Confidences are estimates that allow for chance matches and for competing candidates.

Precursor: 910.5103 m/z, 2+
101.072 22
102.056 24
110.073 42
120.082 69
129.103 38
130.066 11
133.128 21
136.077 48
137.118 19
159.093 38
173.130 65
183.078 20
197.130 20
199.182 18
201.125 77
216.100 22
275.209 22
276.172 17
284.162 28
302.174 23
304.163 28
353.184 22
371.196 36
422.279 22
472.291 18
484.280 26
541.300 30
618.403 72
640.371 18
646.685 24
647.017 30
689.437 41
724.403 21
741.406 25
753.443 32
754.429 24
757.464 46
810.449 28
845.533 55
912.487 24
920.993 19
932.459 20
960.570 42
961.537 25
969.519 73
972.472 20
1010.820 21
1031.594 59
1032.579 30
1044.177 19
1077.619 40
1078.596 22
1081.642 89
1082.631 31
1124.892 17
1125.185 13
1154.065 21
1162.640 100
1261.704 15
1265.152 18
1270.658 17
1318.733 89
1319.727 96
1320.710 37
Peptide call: TVTSLGVMADGVAPVFKK
Confidence: high, 99%
Theoretical neutral mass: 1818.9914 Da
Error: +8.1 ppm
Intensity explained: 49%
Species: Homo sapiens
Neutral mass: 1819.006 Da
Order not shown by the fragments: T1-V2, S4-L5, G11-V12, P14-V15
Peak labels: 120.082 is imm. F, 129.103 is y1-18, 173.130 is a2, 197.130 is int. PV, 201.125 is b2, 275.209 is y2, 276.172 is int. FK, 284.162 is b3-18, 302.174 is b3, 371.196 is b4-18, 422.279 is y3, 484.280 is b5-18, 541.300 is b6-18, 618.403 is y5, 640.371 is b7-18, 689.437 is y6, 810.449 is y16^2+, 845.533 is y8, 960.570 is y9, 1031.594 is y10, 1162.640 is y11, 1261.704 is y12, 1318.733 is y13, 1319.727 is y13 isotope

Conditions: The sample material stems from Homo sapiens. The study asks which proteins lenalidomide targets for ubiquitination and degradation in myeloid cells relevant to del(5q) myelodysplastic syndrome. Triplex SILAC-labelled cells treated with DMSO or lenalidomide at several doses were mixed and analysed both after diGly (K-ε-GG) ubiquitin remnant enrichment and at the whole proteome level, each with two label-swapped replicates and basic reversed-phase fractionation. Triplex SILAC-labelled cells treated with DMSO or lenalidomide; lysates digested, either anti-K-ε-GG (diGly) peptide enrichment or whole proteome; basic reversed-phase fractionation; LC-MS/MS on Q Exactive. The sample: extract: whole proteome; method: triplex SILAC (light/medium/heavy), basic reversed-phase fractionation, Q Exactive; silac mix: light DMSO, medium lenalidomide 1 uM, heavy lenalidomide 10 uM; fraction: 19. The peptides come from proteins digested with trypsin. Fragmentation by HCD.